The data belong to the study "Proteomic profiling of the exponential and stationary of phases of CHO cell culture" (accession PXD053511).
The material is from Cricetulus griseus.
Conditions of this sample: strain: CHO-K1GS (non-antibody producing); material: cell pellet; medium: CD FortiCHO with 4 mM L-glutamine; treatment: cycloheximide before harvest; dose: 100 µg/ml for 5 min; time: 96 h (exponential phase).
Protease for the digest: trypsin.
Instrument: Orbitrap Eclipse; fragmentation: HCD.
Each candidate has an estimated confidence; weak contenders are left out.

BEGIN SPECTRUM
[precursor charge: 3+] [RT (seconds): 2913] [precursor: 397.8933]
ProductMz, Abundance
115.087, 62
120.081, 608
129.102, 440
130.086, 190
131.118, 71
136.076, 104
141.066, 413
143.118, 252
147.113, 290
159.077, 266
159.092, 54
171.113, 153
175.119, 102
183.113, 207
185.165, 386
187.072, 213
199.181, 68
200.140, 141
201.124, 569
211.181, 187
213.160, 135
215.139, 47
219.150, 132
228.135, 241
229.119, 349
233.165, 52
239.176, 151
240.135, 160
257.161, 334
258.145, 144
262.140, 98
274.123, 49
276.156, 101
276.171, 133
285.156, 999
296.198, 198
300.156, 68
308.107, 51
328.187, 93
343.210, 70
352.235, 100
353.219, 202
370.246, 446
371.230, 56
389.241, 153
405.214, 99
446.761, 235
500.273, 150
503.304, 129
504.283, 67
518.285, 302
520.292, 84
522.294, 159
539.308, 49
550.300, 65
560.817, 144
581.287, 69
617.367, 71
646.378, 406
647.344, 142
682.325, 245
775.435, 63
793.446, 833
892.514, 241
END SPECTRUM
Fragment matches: y(1) (147.113), y(2) (276.156), y(3) (389.241), y(4) (518.285), y(5) (646.378), y(6) (793.446), y(7) (892.514), y(7) 2+ (446.761), y(8) 2+ (503.304), y(9) 2+ (560.817), b(2) (187.072), b(3) (300.156), y(1)-H2O (129.102), y(1)-NH3 (130.086), y(2)-H2O (258.145), y(3)-H2O (371.230), y(4)-H2O (500.273), y(6)-H2O (775.435), a(2) (159.077), internal-DLV (328.187), internal-FKE (405.214), internal-VFKE (504.283), imm. F (120.081)
Candidate sequences:
1. ADLVFKEIEK (confident, 99%)
Mods: none; Formula: C55H90N12O17; Calculated monoisotopic mass: 1190.6547 Da; Mass error: +2.8 ppm; Backbone bonds with an ion: 9 of 9; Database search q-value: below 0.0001; Source protein: Sterol carrier protein 2 (Scp2, G3GW11); Protein positions: 433-442; Measured neutral mass: 1190.658 Da